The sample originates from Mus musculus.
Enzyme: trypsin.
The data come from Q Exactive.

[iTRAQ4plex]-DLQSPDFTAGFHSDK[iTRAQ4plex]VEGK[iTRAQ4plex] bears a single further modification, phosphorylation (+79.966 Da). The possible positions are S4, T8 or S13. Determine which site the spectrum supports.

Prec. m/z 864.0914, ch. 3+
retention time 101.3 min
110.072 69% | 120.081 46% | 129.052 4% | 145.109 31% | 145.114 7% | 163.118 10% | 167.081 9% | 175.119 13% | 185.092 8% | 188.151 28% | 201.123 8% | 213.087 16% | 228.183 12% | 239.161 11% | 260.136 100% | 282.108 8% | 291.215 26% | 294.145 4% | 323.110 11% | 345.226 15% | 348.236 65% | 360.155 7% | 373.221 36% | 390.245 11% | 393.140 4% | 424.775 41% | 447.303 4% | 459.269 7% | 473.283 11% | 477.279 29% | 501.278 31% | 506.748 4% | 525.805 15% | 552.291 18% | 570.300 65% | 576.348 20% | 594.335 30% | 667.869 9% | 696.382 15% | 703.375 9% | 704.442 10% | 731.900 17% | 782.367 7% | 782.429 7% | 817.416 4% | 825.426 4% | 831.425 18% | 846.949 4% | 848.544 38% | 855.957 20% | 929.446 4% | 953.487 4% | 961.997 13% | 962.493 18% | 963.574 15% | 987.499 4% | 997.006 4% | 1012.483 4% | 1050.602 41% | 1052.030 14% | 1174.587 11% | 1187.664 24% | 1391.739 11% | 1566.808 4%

It is on S4, making the peptide [iTRAQ4plex]-DLQS[Phospho]PDFTAGFHSDK[iTRAQ4plex]VEGK[iTRAQ4plex]. The modification must be on S4, not on T8, to fit y12++ at 782.429, y13++ at 855.957 and y15++ at 961.997. With the modification on S4 there is a fit to y8++ at 594.335, y7+ at 1050.602 and y8+ at 1187.664; with it on S13 there is not.

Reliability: almost certain
Peak annotations:
260.136 b1+
110.072 imm H
348.236 y2+
570.300 b4-H3PO4+
120.081 imm F
424.775 y5++
1050.602 y7+
848.544 y5+
373.221 b2+
501.278 b3+
145.109 whole tag
594.335 y8++
477.279 y3+
291.215 y1+
1187.664 y8+
855.957 y13++
576.348 y4+
962.493 y15++ iso1
831.425 precursor-H3PO4+++
731.900 y11++
213.087 internal PD
963.574 y6+
525.805 y7++
345.226 a2+
696.382 y10++
961.997 y15++
473.283 a3+
667.869 y9++
185.092 internal PD-CO
360.155 internal PDF
782.429 y12++
459.269 y3-H2O+
846.949 y13-H2O++
953.487 y15-NH3++
929.446 b7-H3PO4+